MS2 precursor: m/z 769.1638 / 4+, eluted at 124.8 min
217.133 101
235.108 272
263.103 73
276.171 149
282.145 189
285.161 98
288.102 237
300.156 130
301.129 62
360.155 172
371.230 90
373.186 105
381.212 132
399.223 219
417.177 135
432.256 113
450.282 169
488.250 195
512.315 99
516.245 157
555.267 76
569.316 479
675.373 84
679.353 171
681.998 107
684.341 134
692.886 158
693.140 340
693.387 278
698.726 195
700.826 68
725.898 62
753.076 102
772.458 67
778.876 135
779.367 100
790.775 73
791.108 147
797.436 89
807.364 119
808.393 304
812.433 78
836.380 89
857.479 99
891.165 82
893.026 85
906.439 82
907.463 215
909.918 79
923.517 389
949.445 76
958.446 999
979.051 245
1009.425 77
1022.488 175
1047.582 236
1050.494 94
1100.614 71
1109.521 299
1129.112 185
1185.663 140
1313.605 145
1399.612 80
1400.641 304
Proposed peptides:
1. SSMPTTVLYHGDQLGPRPLIILDHSVAR (strong, 90%)
Chemical formula: C136H221N39O40S; Bonds covered: 13 of 27; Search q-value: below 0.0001; Organism: Leishmania tarentolae; Order not fixed by the main ion series: S1-M3, T6-V7, G11-D12, Q13-L14, G15-I21, S25-R28
Ion assignments: internal-PTT-H2O 282.145, y5(2+) 285.161, b3-H2O 288.102, internal-PTT 300.156, y7(2+) 399.223, y4 432.256, y5 569.316, internal-PTTVLY 675.373, y6 684.341, y25(4+) 692.886, y25(4+)+i 693.140, y25(4+)+2i 693.387, y19(3+) 698.726, y20(3+) 753.076, y14(2+) 772.458, y21(3+) 790.775, y21(3+)+i 791.108, y7 797.436, y23(3+) 857.479, y24(3+) 891.165, y16(2+) 893.026, y25(3+) 923.517, y18(2+) 979.051, y19(2+) 1047.582, y20(2+) 1129.112, y21(2+) 1185.663, b13-H2O 1399.612, b13-NH3 1400.641
Likely interfering peptide: DFKPFDGVSGFSDVENDRFK [z=3] - b2 263.103, y3 450.282, b4 488.250, y5 679.353, b7 807.364, y6 808.393, b8 906.439, y7 907.463, y8 1022.488, b10 1050.494, y9 1109.521, y11 1313.605

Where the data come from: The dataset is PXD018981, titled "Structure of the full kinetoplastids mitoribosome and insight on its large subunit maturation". The study covers Leishmania tarentolae and Trypanosoma cruzi cruzi. Cleaved with trypsin. Acquisition instrument: Q Exactive.